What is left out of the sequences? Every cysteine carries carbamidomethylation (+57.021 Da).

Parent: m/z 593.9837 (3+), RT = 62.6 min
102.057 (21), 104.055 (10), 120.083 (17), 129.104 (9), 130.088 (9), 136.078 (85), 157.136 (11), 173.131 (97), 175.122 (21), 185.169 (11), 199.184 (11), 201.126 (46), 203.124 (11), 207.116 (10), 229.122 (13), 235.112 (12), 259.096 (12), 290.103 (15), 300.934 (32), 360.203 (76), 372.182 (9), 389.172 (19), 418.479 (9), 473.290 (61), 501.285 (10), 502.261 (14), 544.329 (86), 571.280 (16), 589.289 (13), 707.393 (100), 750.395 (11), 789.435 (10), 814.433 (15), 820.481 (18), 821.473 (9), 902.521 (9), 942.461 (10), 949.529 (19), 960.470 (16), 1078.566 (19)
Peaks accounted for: y1 = 175.122 | y3 = 360.203 | y4 = 473.290 | y5 = 544.329 | y6 = 707.393 | y7 = 820.481 | y8 = 949.529 | y9 = 1078.566 | b2 = 201.126 | b6 = 589.289 | b9 = 960.470 | b6-18 = 571.280 | b9-18 = 942.461 | a2 = 173.131 | int(YA-28) = 207.116 | int(YA) = 235.112 | int(EE) = 259.096 | int(SSD) = 290.103 | int(IEE) = 372.182 | int(VSSD) = 389.172 | imm(E) = 102.057 | imm(Y) = 136.078
Candidate peptides:
1. TVSSDVIEELYALGQR | 0.99
Formula: C77H126N20O28 | Precursor mass error: +13.6 ppm | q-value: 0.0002 | From protein: Pyridoxal phosphate homeostasis protein (BTBSAS_30107, A0A1D2LWJ8) | Location: 33-48 | Stretches of unproven order: T1-V2, S3-V6, G14-Q15

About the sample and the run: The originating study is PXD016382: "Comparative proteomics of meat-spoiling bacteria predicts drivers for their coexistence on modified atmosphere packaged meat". Recorded for this sample: material: bacterial cells; medium: meat simulation medium; time: exponential growth phase. Digestion: trypsin. Acquired on Q Exactive HF-X with HCD.